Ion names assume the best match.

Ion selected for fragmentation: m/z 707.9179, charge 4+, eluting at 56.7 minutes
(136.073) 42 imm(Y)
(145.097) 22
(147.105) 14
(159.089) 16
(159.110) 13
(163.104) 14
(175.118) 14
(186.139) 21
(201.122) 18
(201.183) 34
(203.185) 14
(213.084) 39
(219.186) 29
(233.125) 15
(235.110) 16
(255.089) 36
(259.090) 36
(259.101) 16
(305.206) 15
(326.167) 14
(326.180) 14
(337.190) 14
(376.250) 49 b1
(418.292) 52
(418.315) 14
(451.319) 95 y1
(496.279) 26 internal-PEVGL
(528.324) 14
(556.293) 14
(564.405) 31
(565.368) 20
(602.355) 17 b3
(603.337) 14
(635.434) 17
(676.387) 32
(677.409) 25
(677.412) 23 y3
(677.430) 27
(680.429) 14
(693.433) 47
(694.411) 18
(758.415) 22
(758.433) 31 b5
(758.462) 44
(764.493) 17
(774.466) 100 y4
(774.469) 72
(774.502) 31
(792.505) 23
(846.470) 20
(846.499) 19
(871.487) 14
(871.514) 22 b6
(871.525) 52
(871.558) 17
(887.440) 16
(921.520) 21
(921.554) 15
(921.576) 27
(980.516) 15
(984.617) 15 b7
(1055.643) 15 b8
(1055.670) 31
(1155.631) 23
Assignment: [iTRAQ8plex]-APEVGLLAPDLVAYLDIPPEK[iTRAQ8plex]
Reliability: 90%
Other possibilities: none found
Modified residues: an iTRAQ 8-plex tag on the N-terminus and an iTRAQ 8-plex tag on K21; Formula: C118[13C]14H214N28[15N]2O37; Calculated monoisotopic mass: 2827.6197 Da; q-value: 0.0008; Measured neutral mass: 2827.642 Da; Residues the ladder does not order: P2-E3, V4-G5, P9-I17, P19-E20

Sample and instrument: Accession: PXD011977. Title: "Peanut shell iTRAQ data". The biological source of the sample is Arachis hypogaea. The protein sample was treated with trypsin for digestion. Instrument | TripleTOF 5600.